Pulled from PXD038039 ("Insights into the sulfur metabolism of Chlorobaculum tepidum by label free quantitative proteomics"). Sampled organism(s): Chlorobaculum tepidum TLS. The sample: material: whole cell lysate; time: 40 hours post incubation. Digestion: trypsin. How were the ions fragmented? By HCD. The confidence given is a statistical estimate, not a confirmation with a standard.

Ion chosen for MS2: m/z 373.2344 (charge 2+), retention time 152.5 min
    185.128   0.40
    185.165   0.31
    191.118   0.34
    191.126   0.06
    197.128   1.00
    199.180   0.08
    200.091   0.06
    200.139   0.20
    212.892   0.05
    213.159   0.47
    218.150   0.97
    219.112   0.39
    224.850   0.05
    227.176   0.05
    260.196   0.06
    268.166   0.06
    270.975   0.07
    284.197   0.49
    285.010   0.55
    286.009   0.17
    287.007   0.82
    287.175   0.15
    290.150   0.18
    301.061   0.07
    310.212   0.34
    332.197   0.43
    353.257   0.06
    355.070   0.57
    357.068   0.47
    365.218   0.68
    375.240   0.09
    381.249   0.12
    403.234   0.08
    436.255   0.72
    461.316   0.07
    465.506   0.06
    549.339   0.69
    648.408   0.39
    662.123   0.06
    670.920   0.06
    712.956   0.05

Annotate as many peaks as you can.
185.128: int. IA
185.165: int. VI-CO
191.118: int. AF-CO
197.128: b2
200.139: y2-H2O
213.159: int. VI
218.150: y2
219.112: int. AF
284.197: int. VIA
290.150: int. AFA
310.212: b3
332.197: int. IAF
353.257: a4
365.218: y3
381.249: b4
403.234: int. IAFA
436.255: y4
549.339: y5
648.408: y6

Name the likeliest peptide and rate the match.
PVIAFAK
Match confidence: 0.99